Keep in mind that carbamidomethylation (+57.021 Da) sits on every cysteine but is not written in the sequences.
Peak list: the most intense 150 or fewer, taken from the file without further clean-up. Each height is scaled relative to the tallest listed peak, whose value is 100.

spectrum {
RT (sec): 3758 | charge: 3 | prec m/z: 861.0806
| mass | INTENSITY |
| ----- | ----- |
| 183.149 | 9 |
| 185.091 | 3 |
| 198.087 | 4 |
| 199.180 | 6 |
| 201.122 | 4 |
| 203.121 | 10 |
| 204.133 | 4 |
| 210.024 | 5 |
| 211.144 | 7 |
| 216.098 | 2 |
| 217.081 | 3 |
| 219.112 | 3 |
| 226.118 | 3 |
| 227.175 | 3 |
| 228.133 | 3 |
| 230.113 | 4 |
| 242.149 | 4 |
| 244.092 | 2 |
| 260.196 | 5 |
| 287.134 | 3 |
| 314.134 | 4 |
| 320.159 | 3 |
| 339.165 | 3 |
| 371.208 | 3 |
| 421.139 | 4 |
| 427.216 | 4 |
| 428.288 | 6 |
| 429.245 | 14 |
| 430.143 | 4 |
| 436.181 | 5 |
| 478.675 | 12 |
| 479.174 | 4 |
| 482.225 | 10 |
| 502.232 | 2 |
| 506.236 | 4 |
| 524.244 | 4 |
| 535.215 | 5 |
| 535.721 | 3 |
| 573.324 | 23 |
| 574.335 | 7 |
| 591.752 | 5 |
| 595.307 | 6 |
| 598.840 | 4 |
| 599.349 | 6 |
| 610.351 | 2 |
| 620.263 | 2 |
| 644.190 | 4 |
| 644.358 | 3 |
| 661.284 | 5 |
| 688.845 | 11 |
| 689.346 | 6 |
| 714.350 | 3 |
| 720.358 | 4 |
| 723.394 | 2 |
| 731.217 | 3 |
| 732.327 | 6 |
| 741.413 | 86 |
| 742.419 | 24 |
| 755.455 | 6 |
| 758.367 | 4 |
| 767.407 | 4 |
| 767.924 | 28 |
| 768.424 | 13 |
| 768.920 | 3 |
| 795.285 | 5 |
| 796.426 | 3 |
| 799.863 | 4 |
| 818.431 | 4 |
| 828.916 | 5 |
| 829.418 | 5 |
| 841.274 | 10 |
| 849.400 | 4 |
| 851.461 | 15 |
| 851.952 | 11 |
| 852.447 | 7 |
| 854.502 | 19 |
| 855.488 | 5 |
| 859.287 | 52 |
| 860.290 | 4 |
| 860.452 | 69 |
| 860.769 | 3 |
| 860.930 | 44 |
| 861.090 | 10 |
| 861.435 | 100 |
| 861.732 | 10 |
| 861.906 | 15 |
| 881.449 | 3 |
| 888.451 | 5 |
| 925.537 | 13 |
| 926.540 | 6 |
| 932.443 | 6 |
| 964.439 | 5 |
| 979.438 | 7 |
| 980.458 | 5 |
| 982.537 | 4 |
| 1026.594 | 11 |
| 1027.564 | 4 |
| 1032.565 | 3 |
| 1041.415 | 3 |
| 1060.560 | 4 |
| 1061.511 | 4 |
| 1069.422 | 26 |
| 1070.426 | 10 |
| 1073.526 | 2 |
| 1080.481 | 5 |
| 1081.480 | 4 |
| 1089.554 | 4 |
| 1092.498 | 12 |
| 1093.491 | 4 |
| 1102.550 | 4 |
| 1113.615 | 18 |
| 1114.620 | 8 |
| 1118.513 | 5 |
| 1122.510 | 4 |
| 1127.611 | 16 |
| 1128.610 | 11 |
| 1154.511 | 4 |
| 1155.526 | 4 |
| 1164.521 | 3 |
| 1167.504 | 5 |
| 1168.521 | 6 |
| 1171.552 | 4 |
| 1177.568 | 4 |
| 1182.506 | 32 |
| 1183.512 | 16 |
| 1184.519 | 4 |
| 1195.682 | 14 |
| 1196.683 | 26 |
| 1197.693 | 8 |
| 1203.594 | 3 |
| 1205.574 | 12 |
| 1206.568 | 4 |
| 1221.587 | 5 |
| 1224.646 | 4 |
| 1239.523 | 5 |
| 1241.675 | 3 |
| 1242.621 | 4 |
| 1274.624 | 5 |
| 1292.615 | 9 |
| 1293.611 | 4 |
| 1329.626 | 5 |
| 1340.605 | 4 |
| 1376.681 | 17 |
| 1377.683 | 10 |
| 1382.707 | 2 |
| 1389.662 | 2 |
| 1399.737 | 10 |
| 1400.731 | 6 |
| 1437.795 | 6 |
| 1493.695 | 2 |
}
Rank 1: HDDM[+15.9949]ESQPLIGTQSTAIPAPTDLK [highly likely]
Calculated mass: 2580.2377 Da
Intensity explained: 40%
Bond coverage: 16 of 23
Species: Homo sapiens
Measured neutral mass: 2580.220 Da
Ions assigned: 183.149 int PL-CO; 198.087 int SQ-H2O; 199.180 int LI-CO; 211.144 int PL; 216.098 int SQ; 217.081 int ES; 226.118 int QP; 227.175 int LI; 230.113 int TQ; 260.196 y2; 287.134 int GTQ; 314.134 int PTD; 371.208 y7²⁺; 421.139 b7-H2O²⁺; 427.216 int PTDL; 430.143 b7²⁺; 478.675 b8²⁺; 479.174 b8²⁺ iso1; 482.225 int PAPTD; 535.215 b9²⁺; 535.721 b9²⁺ iso1; 573.324 y5; 591.752 b10²⁺; 595.307 int PAPTDL; 610.351 int PLIGTQ; 620.263 b11²⁺; 644.190 b5; 644.358 y6; 723.394 y7-H2O; 731.217 b6; 741.413 y7; 742.419 y7 iso1; 795.285 b7-CH4SO; 841.274 b7-H2O; 854.502 y8; 859.287 b7; 860.290 b7 iso1; 925.537 y9; 926.540 y9 iso1; 1026.594 y10; 1069.422 b9; 1070.426 b9 iso1; 1113.615 y11; 1114.620 y11 iso1; 1118.513 b10-CH4SO; 1154.511 a10; 1182.506 b10; 1183.512 b10 iso1; 1184.519 b10 iso2; 1224.646 y12-NH3; 1239.523 b11; 1241.675 y12; 1382.707 y14-NH3; 1399.737 y14; 1400.731 y14 iso1

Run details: The sample was sourced from Homo sapiens. Acquired with HCD fragmentation.